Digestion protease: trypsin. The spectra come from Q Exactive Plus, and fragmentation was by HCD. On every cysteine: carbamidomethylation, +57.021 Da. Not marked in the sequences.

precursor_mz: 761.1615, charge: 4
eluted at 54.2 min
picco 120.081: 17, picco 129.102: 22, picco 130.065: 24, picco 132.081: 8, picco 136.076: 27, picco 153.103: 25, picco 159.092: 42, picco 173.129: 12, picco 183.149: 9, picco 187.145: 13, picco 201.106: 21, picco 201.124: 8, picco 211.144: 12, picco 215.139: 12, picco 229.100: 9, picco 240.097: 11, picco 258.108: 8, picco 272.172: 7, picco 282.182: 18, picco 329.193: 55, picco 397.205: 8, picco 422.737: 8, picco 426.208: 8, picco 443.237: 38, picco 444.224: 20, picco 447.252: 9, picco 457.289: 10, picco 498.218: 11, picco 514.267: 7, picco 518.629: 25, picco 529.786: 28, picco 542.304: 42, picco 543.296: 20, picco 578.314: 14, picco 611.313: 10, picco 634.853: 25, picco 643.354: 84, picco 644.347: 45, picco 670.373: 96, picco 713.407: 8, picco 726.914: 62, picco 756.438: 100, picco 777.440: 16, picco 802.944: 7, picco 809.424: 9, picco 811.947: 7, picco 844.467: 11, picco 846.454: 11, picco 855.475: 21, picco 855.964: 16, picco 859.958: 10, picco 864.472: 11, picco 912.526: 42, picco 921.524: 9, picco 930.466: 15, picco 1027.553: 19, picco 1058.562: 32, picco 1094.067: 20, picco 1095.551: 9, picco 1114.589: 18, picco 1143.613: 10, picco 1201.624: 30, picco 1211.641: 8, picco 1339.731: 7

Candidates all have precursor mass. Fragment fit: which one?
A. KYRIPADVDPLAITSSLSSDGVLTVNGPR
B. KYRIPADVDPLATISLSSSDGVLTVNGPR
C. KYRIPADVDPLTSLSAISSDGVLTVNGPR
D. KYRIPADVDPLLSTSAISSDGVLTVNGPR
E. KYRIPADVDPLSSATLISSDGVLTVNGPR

Choose A, KYRIPADVDPLAITSSLSSDGVLTVNGPR. Tally of matched b and y ions: 25 for A, 23 for B, 19 for C, 19 for D and 19 for E.

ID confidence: confident
Marked peaks: imm(Y) at 136.076 | int. SL-CO at 173.129 | int. IP-CO at 183.149 | int. IT-CO at 187.145 | int. SL at 201.124 | int. IP at 211.144 | int. IT at 215.139 | y2 at 272.172 | int. IPA at 282.182 | y3 at 329.193 | b7^2+ at 422.737 | y4-NH3 at 426.208 | y4 at 443.237 | b12^3+ at 447.252 | int. PADVD at 498.218 | b14^3+ at 518.629 | b9^2+ at 529.786 | y5 at 542.304 | b10^2+ at 578.314 | b11^2+ at 634.853 | y6 at 643.354 | b12^2+ at 670.373 | b13^2+ at 726.914 | y7 at 756.438 | b14^2+ at 777.440 | b15-H2O^2+ at 811.947 | b7 at 844.467 | b16-NH3^2+ at 855.964 | b16^2+ at 864.472 | y9 at 912.526 | y10 at 1027.553 | b9 at 1058.562 | b21^2+ at 1094.067 | y11 at 1114.589 | b22^2+ at 1143.613 | y12 at 1201.624 | b12 at 1339.731